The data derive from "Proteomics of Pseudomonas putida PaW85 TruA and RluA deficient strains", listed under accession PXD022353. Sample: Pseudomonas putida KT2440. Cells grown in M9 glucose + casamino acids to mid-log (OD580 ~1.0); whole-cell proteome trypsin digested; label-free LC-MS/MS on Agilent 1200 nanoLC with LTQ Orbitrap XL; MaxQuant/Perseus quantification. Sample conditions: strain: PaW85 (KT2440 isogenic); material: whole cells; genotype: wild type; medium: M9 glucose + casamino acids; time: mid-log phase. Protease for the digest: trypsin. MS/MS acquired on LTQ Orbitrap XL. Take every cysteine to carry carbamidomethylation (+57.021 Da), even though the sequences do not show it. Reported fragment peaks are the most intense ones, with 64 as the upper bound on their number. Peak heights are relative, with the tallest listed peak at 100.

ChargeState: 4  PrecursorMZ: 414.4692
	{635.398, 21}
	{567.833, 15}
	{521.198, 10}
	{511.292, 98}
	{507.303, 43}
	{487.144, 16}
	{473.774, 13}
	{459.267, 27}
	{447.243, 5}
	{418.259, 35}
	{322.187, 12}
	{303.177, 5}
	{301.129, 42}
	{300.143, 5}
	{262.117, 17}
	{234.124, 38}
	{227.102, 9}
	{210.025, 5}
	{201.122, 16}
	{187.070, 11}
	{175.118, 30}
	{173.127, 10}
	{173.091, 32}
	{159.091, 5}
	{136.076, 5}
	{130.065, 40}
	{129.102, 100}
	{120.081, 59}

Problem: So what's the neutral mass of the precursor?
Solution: The value is 1653.848 Da, the product of (m/z − 1.00728) and 4.

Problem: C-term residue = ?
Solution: The residue is lysine (K).

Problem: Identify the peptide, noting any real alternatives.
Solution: NFGSDLGESIKGFRK - 99%

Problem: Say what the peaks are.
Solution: y1-H2O (129.102); y9^2 (511.292); imm F (120.081); y4 (507.303); b3-H2O (301.129); a2 (234.124); y7^2 (418.259); y5 (635.398); b2 (262.117); int(SI) (201.122); y10^2 (567.833); y8-H2O^2 (473.774); y8^3 (322.187); int(GE) (187.070); int(SI-CO) (173.127); b5 (521.198)

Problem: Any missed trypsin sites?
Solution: It contains 2, located after K11 and R14.